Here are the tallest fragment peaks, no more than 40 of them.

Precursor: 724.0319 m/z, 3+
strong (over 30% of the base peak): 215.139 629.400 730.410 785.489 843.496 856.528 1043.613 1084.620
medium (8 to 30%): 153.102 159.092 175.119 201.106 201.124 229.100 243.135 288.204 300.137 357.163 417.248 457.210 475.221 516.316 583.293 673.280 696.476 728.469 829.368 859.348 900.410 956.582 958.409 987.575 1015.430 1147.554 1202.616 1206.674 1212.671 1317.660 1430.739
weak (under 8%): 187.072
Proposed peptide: ADPTD(cam)SSQVGAPMAGVLVELR
Estimated probability: 60%
Other possibilities: AD(cam)PTDSSQVGAPMAGVLVELR - 5%
The fragments leave the site open.
Marked peaks, taking the likeliest candidate:
175.119: y1
187.072: b2
201.106: PM-CO internal
215.139: EL-CO internal
229.100: PM internal
243.135: EL internal
288.204: y2
300.137: APM internal
357.163: GAPM internal
417.248: y3
516.316: y4
629.400: y5
673.280: PTD(cam)SSQ internal
728.469: y6
785.489: y7
856.528: y8
859.348: b8
958.409: b9
987.575: y9
1015.430: b10
1084.620: y10
1212.671: y12

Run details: Organism(s): Sordaria macrospora. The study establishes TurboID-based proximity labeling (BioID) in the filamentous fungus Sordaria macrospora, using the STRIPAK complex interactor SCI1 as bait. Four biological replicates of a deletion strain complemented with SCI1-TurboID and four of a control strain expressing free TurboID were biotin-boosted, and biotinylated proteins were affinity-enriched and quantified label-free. Recorded for this sample: material: mycelium; medium: Sordaria Westergaard's medium with 50 nM biotin and 40 mg/L arginine; time: 4 days growth; treatment: biotin boost 10 µM, 30 min; extract: biotin affinity purification (Strep-Tactin). Cleaved with trypsin. Instrument = Q Exactive HF. Note that fragments of known charge are reported as if singly charged.